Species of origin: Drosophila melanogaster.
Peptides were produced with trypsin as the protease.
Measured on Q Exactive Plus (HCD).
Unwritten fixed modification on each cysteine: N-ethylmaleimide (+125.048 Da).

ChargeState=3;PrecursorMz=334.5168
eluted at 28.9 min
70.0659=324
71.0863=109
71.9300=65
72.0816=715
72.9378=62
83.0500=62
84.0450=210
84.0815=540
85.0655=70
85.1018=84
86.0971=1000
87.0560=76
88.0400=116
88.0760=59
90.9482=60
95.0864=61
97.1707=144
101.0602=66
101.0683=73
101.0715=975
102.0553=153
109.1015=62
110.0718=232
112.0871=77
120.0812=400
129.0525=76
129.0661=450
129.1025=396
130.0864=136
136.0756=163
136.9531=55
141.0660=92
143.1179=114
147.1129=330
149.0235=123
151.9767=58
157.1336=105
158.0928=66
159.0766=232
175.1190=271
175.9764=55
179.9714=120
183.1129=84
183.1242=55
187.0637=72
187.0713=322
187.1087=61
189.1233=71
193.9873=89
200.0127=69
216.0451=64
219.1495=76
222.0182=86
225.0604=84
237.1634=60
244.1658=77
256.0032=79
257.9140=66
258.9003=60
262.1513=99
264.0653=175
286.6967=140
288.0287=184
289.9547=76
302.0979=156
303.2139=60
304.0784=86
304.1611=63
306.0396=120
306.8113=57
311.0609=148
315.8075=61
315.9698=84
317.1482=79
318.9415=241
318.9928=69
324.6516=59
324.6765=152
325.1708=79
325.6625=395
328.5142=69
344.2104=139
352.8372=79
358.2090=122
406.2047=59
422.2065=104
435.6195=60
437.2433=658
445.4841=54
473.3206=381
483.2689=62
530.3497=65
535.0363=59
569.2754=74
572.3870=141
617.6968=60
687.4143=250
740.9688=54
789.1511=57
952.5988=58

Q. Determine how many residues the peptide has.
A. The peptide has 10 residues.

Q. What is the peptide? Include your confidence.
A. GAGEDVGIRK (99%)

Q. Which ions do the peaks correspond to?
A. imm(V) = 72.0816 | imm(E-H2O) = 84.0450 | imm(K-NH3) = 84.0815 | imm(L/I) = 86.0971 | imm(D) = 88.0400 | a2 = 101.0715 | imm(E) = 102.0553 | imm(R-NH3) = 112.0871 | b2 = 129.0661 | y1-H2O = 129.1025 | y1-NH3 = 130.0864 | y1 = 147.1129 | a3 = 158.0928 | y4²⁺ = 237.1634 | y5²⁺ = 286.6967 | int GED = 302.0979 | y2 = 303.2139 | prec-H2O³⁺ = 328.5142 | y6²⁺ = 344.2104 | y8²⁺ = 437.2433 | y4 = 473.3206 | y5 = 572.3870 | y6 = 687.4143